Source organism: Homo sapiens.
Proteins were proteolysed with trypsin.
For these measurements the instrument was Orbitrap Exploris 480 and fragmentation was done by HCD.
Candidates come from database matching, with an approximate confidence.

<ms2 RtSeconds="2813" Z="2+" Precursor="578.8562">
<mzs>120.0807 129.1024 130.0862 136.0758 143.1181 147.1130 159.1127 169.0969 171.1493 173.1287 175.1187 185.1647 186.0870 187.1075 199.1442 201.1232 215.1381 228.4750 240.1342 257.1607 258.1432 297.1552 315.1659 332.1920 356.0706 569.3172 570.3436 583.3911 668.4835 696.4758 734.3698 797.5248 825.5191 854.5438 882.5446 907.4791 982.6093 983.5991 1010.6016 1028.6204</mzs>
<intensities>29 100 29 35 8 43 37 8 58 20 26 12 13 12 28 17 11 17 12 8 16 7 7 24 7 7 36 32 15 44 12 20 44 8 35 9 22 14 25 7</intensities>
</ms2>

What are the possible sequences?
1. RILSLLEGQK (secure)

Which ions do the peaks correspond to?
y1-H2O+ at 129.1024; y1-NH3+ at 130.0862; y1+ at 147.1130; y2-H2O+ at 257.1607; y2-NH3+ at 258.1432; y3-NH3+ at 315.1659; y3+ at 332.1920; parent-NH3++ at 570.3436; b5+ at 583.3911; a6+ at 668.4835; b6+ at 696.4758; a7+ at 797.5248; b7+ at 825.5191; a8+ at 854.5438; b8+ at 882.5446; a9+ at 982.6093; b9+ at 1010.6016